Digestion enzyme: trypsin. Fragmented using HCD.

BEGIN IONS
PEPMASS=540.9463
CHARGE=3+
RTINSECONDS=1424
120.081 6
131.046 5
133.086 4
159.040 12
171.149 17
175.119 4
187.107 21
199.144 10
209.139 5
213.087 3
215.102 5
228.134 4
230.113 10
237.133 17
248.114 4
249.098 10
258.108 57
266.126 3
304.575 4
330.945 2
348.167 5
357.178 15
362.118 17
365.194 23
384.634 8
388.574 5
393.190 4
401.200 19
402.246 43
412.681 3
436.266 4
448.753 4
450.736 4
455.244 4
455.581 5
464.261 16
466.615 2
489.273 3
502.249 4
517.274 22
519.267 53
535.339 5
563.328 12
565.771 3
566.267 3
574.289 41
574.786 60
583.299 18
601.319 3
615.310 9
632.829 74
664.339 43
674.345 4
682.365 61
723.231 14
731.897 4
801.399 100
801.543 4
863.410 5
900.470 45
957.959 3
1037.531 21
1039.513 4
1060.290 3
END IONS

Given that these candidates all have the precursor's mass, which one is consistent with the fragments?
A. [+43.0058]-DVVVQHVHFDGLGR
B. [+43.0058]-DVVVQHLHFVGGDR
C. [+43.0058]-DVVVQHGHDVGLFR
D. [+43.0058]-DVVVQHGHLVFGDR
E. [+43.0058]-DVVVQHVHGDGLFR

It is A, [+43.0058]-DVVVQHVHFDGLGR.

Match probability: 99%
What each peak is: 120.081 = immonium F, 131.046 = a1, 159.040 = b1, 171.149 = internal VV-CO, 175.119 = y1, 199.144 = internal VV, 209.139 = internal HV-CO, 228.134 = internal VQ, 230.113 = a2, 237.133 = internal HV, 258.108 = b2, 266.126 = internal QH, 357.178 = b3, 365.194 = internal VQH, 401.200 = y7^2, 402.246 = y4, 450.736 = y8^2, 455.244 = y12^3, 455.581 = y12^3+i, 464.261 = internal VVQH, 502.249 = internal QHVH, 517.274 = y5, 519.267 = y9^2, 574.289 = y10-H2O^2, 574.786 = y10-NH3^2, 583.299 = y10^2, 632.829 = y11^2, 664.339 = y6, 682.365 = y12^2, 731.897 = y13^2, 801.399 = y7, 900.470 = y8, 1037.531 = y9